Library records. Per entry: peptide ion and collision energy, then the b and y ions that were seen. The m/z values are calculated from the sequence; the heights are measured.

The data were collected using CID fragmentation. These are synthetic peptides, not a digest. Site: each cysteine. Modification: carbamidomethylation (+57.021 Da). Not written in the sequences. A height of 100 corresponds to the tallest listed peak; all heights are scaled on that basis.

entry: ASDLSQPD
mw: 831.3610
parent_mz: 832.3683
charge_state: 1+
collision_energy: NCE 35
mass/charge	Int.	Annotation
274.103	1	b3
359.156	5	y3
387.187	5	b4
446.188	3	y4
474.219	6	b5
602.278	100	b6
699.331	2	b7

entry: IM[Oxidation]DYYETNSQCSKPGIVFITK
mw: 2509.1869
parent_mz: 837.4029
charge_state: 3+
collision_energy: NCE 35
mass/charge	Int.	Annotation
261.127	3	b2
376.154	6	b3
508.313	2	y4
539.217	4	b4
607.381	2	y5
625.352	3	y11^2
689.382	2	y12^2
702.280	4	b5
732.898	5	y13^2
789.919	8	y14^2
818.835	2	b13^2
840.443	1	y15^2
874.540	11	y8
895.872	1	b15^2
904.964	28	y16^2
932.371	1	b7
986.496	47	y17^2
1002.635	2	y9
1046.414	1	b8
1068.027	21	y18^2
1089.667	1	y10
1125.541	100	y19^2
1199.059	7	y20^2

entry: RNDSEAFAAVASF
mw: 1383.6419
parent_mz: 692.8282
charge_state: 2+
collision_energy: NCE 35
mass/charge	Int.	Annotation
253.118	12	y2
324.155	13	y3
423.224	9	y4
446.201	8	b8^2
473.210	3	b4
481.720	35	b9^2
494.261	8	y5
531.254	84	b10^2
565.298	9	y6
566.773	100	b11^2
602.253	6	b5
610.289	83	b12^2
673.290	6	b6
712.366	4	y7
783.404	2	y8
820.358	17	b7
891.396	21	b8
962.433	44	b9
1061.501	54	b10
1132.538	22	b11

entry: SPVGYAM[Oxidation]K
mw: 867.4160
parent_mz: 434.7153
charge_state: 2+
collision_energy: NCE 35
mass/charge	Int.	Annotation
147.113	3	y1
185.092	19	b2
284.160	24	b3
294.148	2	y2
341.182	8	b4
342.673	36	y6^2
365.185	9	y3
391.199	61	y7^2
504.245	5	b5
528.249	17	y4
575.282	2	b6
585.270	100	y5
684.339	52	y6
722.318	5	b7
781.391	1	y7

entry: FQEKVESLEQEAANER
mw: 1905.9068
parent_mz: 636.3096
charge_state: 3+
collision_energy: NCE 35
mass/charge	Int.	Annotation
276.134	11	b2
304.162	9	y2
345.164	1	y6^2
405.177	5	b3
409.194	16	y7^2
418.204	38	y3
424.711	1	b7^2
473.715	7	y8^2
481.253	8	b8^2
489.242	68	y4
530.257	4	y9^2
533.272	7	b4
545.774	47	b9^2
560.279	100	y5
573.773	7	y10^2
609.804	38	b10^2
674.325	48	b11^2
687.828	4	y12^2
689.321	59	y6
709.844	61	b12^2
745.362	29	b13^2
751.876	3	y13^2
761.383	20	b6
802.384	13	b14^2
816.397	42	y14^2
817.380	50	y7
848.415	9	b7
866.905	10	b15^2
880.427	3	y15^2
946.422	12	y8
961.499	24	b8
1090.542	22	b9
1218.600	3	b10

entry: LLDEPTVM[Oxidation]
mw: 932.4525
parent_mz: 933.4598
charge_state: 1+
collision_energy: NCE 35
mass/charge	Int.	Annotation
265.122	1	y2
342.202	2	b3
463.222	95	y4
471.245	4	b4
568.298	2	b5
592.265	8	y5
669.345	9	b6
707.292	5	y6
768.414	100	b7
820.376	1	y7

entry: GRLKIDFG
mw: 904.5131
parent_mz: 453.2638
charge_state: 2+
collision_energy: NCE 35
mass/charge	Int.	Annotation
214.130	8	b2
223.108	44	y2
284.700	2	b5^2
327.214	10	b3
338.135	6	y3
342.214	51	b6^2
415.748	100	b7^2
424.753	13	y7^2
455.309	1	b4
568.393	42	b5
579.314	4	y5
683.420	81	b6
692.398	9	y6

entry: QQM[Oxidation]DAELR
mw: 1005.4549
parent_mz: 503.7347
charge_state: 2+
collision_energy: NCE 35
mass/charge	Int.	Annotation
175.119	37	y1
244.645	13	y4^2
257.124	8	b2
288.203	100	y2
302.158	2	y5^2
375.676	44	y6^2
404.160	12	b3
417.246	67	y3
439.705	15	y7^2
488.283	81	y4
519.187	4	b4
590.224	6	b5
603.310	48	y5
719.266	15	b6
750.345	25	y6
832.351	12	b7
878.404	8	y7

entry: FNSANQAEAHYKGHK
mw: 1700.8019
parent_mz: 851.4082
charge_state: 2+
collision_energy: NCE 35
mass/charge	Int.	Annotation
284.172	3	y2
341.193	22	y3
349.151	3	b3
469.288	12	y4
534.231	6	b5
584.797	6	y10^2
632.352	31	y5
641.818	16	y11^2
662.289	6	b6
677.337	9	y12^2
720.853	47	y13^2
733.326	9	b7
769.410	66	y6
777.874	9	y14^2
778.355	100	b14^2
840.448	44	y7
933.406	9	b9
969.490	28	y8
1040.527	41	y9
1070.465	31	b10
1168.586	9	y10
1233.528	25	b11
1282.629	22	y11
1353.666	3	y12
1361.623	41	b12
1418.645	6	b13
1440.698	6	y13
1555.704	3	b14

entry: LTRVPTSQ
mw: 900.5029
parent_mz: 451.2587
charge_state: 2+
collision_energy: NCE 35
mass/charge	Int.	Annotation
147.076	31	y1
215.139	31	b2
234.108	46	y2
371.240	31	b3
378.224	8	b7^2
394.717	69	y7^2
432.209	100	y4
470.309	92	b4
531.277	15	y5
668.409	69	b6
687.378	31	y6
755.441	92	b7
788.426	15	y7